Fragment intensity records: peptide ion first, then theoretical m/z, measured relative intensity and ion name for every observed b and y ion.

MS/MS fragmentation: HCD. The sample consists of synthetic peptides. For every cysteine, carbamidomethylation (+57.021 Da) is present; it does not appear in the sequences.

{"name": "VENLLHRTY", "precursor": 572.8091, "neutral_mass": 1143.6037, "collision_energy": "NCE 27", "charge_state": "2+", "MZ": [182.081, 229.118, 283.129, 288.648, 343.161, 345.190, 401.732, 431.748, 439.230, 456.245, 458.754, 482.272, 523.275, 569.329, 576.289, 689.373, 706.388, 802.457, 862.489, 916.500, 1045.542], "height": [17, 39, 9, 2, 49, 4, 6, 15, 35, 26, 57, 24, 41, 9, 100, 80, 12, 26, 9, 70, 13], "ann": ["y1", "b2", "y2", "y4++", "b3", "y5++", "y6++", "b7++", "y3", "b4", "y7++", "b8++", "y8++", "b5", "y4", "y5", "b6", "y6", "b7", "y7", "y8"]}

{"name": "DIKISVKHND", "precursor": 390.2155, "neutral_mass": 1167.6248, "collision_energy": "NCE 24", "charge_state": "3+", "MZ": [134.045, 229.118, 248.088, 257.124, 306.659, 350.175, 357.213, 385.147, 406.717, 461.279, 470.297, 470.764, 513.242, 518.301, 527.306, 557.329, 612.310, 699.342, 812.426], "height": [9, 8, 12, 1, 3, 7, 3, 13, 24, 12, 7, 100, 11, 7, 12, 5, 3, 11, 4], "ann": ["y1", "b2", "y2", "y4++", "y5++", "y6++", "b3", "y3", "y7++", "b8++", "b4", "y8++", "y4", "b9++", "y9++", "b5", "y5", "y6", "y7"]}

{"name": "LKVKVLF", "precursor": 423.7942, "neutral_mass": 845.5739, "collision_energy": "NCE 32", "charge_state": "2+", "MZ": [166.086, 242.186, 279.170, 284.713, 341.255, 367.252, 469.350, 506.334, 568.418, 605.402, 681.502, 733.497], "height": [100, 27, 24, 7, 42, 27, 9, 26, 34, 65, 13, 36], "ann": ["y1", "b2", "y2", "b5++", "b3", "y6++", "b4", "y4", "b5", "y5", "b6", "y6"]}

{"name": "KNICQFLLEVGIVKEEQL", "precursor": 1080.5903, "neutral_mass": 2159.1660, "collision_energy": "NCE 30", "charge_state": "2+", "MZ": [260.160, 356.229, 389.203, 516.260, 573.802, 623.337, 644.318, 646.341, 651.847, 708.389, 745.409, 791.387, 858.493, 886.492, 904.471, 915.515, 951.014, 959.521, 1014.583, 1015.043, 1016.543, 1017.555, 1143.626, 1146.598, 1245.666, 1256.710, 1302.688, 1369.794, 1415.771, 1514.840], "height": [11, 32, 5, 11, 11, 5, 21, 100, 16, 5, 47, 32, 5, 58, 47, 58, 58, 16, 32, 37, 5, 47, 32, 37, 47, 26, 21, 11, 21, 11], "ann": ["y2", "b3", "y3", "b4", "b9++", "b10++", "b5", "y5", "b11++", "b12++", "y6", "b6", "y7", "b15++", "b7", "y8", "b16++", "y16++", "y9", "b17++", "y17++", "b8", "y10", "b9", "b10", "y11", "b11", "y12", "b12", "b13"]}

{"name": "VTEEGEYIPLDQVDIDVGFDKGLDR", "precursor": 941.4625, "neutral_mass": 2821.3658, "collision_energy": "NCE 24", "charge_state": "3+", "MZ": [175.119, 201.123, 330.166, 454.235, 459.209, 588.346, 645.273, 675.338, 788.902, 808.336, 846.415, 907.463, 921.420, 951.484, 1006.532, 1008.026, 1089.557, 1121.559, 1154.079, 1182.589, 1234.643, 1247.111, 1311.632, 1901.960], "height": [2, 6, 2, 2, 4, 2, 4, 2, 2, 8, 3, 3, 9, 100, 2, 21, 18, 2, 4, 16, 3, 7, 3, 1], "ann": ["y1", "b2", "b3", "y8++", "b4", "y5", "b6", "y12++", "y14++", "b7", "y15++", "y8", "b8", "y17++", "y9", "y18++", "y19++", "y10", "y20++", "y21++", "y11", "y22++", "y23++", "y17"]}

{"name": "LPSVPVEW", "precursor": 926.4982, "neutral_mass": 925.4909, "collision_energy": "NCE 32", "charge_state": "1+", "MZ": [205.097, 211.144, 298.176, 334.140, 397.245, 530.261, 593.366, 629.329, 722.408, 813.414], "height": [4, 12, 32, 19, 21, 100, 5, 8, 6, 5], "ann": ["y1", "b2", "b3", "y2", "b4", "y4", "b6", "y5", "b7", "y7"]}

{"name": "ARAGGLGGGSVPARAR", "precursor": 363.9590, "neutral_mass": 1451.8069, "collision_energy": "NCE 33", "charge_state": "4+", "MZ": [175.119, 228.146, 246.156, 285.677, 299.183, 335.211, 356.204, 378.727, 407.238, 413.226, 435.749, 464.260, 473.294, 526.310, 570.347, 583.331], "height": [13, 5, 3, 88, 1, 20, 4, 30, 55, 100, 40, 85, 2, 18, 31, 7], "ann": ["y1", "b2", "y2", "y5++", "b3", "y6++", "b4", "y7++", "y8++", "b5", "y9++", "y10++", "y4", "b6", "y5", "b7"]}

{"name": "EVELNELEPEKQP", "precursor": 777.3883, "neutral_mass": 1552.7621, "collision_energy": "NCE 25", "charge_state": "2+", "MZ": [116.071, 229.118, 244.129, 358.161, 372.224, 471.245, 501.267, 585.288, 598.320, 598.812, 655.827, 663.333, 714.330, 719.857, 727.362, 827.415, 840.446, 956.457, 969.489, 1053.510, 1083.532, 1182.552, 1196.616, 1310.647, 1325.658, 1438.706], "height": [80, 25, 16, 38, 32, 10, 7, 10, 100, 2, 3, 5, 19, 24, 20, 14, 13, 40, 12, 1, 22, 4, 11, 10, 11, 28], "ann": ["y1", "b2", "y2", "b3", "y3", "b4", "y4", "b5", "y5", "y10++", "b11++", "y11++", "b6", "b12++", "y6", "b7", "y7", "b8", "y8", "b9", "y9", "b10", "y10", "b11", "y11", "b12"]}

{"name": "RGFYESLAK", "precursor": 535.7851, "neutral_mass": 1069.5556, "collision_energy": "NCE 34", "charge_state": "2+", "MZ": [147.113, 218.150, 327.156, 331.234, 361.198, 370.672, 418.266, 524.262, 653.304, 740.336, 853.420, 914.462, 924.457], "height": [65, 60, 5, 5, 5, 6, 12, 15, 47, 100, 71, 4, 53], "ann": ["y1", "y2", "b5++", "y3", "b3", "b6++", "y4", "b4", "b5", "b6", "b7", "y8", "b8"]}